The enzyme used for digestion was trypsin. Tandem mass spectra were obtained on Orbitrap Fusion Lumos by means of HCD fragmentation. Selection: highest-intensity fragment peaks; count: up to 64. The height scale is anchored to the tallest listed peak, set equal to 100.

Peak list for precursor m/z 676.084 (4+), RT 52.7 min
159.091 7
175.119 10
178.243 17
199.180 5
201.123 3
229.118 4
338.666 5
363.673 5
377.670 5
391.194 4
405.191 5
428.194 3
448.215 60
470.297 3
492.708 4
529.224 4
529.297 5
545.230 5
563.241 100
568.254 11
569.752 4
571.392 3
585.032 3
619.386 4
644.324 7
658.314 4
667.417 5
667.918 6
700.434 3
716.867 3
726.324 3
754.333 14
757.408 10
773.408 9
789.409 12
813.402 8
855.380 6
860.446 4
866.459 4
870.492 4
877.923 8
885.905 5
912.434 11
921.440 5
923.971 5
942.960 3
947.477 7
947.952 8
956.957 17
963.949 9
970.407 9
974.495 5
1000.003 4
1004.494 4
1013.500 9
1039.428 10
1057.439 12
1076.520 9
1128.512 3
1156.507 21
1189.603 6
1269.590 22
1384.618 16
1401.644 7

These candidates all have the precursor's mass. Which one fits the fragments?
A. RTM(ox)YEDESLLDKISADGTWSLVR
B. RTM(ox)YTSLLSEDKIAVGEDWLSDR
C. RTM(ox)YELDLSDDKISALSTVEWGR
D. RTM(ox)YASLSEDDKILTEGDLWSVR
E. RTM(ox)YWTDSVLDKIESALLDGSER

The answer is E.

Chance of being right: 99%
Peak annotations:
159.091 imm(W)
175.119 y1
201.123 internal LD-CO
229.118 internal LD
338.666 y6²⁺
377.670 b5²⁺
391.194 y3
405.191 b3
428.194 b6²⁺
448.215 y4
470.297 internal LDKI
529.224 b8²⁺
545.230 y5-H2O
563.241 y5
568.254 b4
569.752 b9-H2O²⁺
658.314 y6-H2O
716.867 y13²⁺
754.333 b5
773.408 y14²⁺
789.409 y7
813.402 b13²⁺
855.380 b6
860.446 y8
866.459 y16²⁺
877.923 b14²⁺
912.434 b15-H2O²⁺
921.440 b15²⁺
923.971 y17²⁺
947.477 y9
947.952 b16-H2O²⁺
956.957 b16²⁺
970.407 b7
974.495 y18²⁺
1004.494 b17-H2O²⁺
1013.500 b17²⁺
1039.428 b8-H2O
1057.439 b8
1076.520 y10
1128.512 a9
1156.507 b9
1189.603 y11
1269.590 b10
1384.618 b11